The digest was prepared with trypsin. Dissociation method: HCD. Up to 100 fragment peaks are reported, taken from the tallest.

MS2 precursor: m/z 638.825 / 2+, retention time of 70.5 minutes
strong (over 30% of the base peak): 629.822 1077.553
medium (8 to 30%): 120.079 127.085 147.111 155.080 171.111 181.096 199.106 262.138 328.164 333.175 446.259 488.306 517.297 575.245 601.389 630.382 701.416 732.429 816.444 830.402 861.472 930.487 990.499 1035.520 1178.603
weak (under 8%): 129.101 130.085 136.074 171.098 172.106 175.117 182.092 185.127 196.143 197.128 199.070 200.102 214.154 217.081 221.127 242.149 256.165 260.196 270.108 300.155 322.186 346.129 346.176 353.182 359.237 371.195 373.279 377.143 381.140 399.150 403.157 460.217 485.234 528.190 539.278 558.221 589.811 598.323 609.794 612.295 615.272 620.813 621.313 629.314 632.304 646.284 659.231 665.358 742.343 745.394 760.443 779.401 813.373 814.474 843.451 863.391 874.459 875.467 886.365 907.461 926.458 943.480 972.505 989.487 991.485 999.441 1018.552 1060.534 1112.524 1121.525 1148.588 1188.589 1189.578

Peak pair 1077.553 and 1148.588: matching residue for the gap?
The step is 71.035; alanine (A) has residue mass 71.037 and matches it.

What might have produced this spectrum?
QASQ[+0.9840]EMLDLLK (prob. 99%)

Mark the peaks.
y1-H2O: 129.101
y1-NH3: 130.085
y1: 147.111
a2: 172.106
b2-H2O: 182.092
int. SQ[+0.9840]-H2O: 199.070
b2: 200.102
int. SQ[+0.9840]: 217.081
y2: 260.196
b3-NH3: 270.108
y3: 373.279
b4-NH3: 399.150
y4: 488.306
b5-NH3: 528.190
y9(2+): 539.278
y5: 601.389
precursor-H2O(2+): 629.822
b6-NH3: 659.231
y6: 732.429
y7: 861.472
b8-H2O: 886.365
y8-H2O: 972.505
b9-H2O: 999.441
y9: 1077.553
b10-H2O: 1112.524
y10: 1148.588

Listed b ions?
b2.

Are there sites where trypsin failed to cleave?
No missed sites.

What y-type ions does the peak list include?
y1, y2, y3, y4, y5, y6, y7, y9 and y10.

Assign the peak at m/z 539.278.
The peak at m/z 539.278 belongs to y9(2+), i.e. the last 9 residues (SQEMLDLLK), charge 2+.